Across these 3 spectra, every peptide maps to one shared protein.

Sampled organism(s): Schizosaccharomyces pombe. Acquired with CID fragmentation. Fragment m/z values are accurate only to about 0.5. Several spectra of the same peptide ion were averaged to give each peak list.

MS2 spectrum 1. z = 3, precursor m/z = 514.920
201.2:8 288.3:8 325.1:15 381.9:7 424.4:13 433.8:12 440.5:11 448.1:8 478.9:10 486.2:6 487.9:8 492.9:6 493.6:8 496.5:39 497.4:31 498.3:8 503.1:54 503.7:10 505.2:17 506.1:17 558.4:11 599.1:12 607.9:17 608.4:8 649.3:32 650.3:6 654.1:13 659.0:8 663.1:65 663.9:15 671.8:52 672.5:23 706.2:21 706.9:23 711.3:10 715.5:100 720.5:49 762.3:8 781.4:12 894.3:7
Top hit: LSQVHTDLPM[Oxidation]EEK
Reliability: 0.99
Could also be: n/a
Fragment annotation:
201.2	b2
381.9	y6(2+)
496.5	b9(2+)
558.4	y9(2+)
607.9	y10(2+)
649.3	y5
650.3	y5 13C
671.8	y11(2+)
715.5	y12(2+)
762.3	y6
781.4	b7
894.3	b8

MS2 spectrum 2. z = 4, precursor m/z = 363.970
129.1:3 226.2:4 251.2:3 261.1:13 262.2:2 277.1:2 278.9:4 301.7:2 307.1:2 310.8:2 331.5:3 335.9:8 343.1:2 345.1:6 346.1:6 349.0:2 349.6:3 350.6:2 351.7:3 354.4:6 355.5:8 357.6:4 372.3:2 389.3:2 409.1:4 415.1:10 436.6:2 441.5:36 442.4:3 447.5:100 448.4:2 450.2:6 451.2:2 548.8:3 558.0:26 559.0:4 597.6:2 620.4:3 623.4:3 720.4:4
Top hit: LPKPPSLPPHLEK
Reliability: 0.99
Could also be: n/a
Fragment annotation:
129.1	y1-H2O
310.8	b6(2+)
415.1	y11(3+)
441.5	y12-H2O(3+)
447.5	y12(3+)
558.0	y10(2+)
620.4	b6
623.4	y5
720.4	y6

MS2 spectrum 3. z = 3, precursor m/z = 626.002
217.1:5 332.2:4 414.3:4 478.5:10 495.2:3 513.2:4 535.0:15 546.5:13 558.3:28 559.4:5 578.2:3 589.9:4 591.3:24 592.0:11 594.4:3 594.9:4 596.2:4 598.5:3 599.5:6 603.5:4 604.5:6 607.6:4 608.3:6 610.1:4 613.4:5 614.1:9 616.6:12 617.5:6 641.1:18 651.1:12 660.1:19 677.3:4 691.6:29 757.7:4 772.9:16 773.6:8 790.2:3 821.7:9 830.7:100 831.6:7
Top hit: SEDYTVLLQLRPGTQR
Reliability: 0.99
Could also be: n/a
Fragment annotation:
217.1	b2
332.2	b3
414.3	y7(2+)
478.5	y8(2+)
495.2	b4
535.0	y9(2+)
558.3	y5
559.4	y5 13C
578.2	b5-H2O
591.3	y10(2+) or y15-H2O(3+)
596.2	b5
641.1	y11(2+)
651.1	b11-H2O(2+)
660.1	b11(2+)
677.3	b6-H2O
691.6	y12(2+)
772.9	y13(2+)
821.7	y14-H2O(2+)
830.7	y14(2+)

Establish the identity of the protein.
5'-AMP-activated protein kinase subunit beta (amk2, P78789).

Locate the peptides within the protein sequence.
SEDYTVLLQLRPGTQR (130-145), LSQVHTDLPMEEK (190-202), LPKPPSLPPHLEK (226-238).

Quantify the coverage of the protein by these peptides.
14% of the protein: 42 of 298 residues.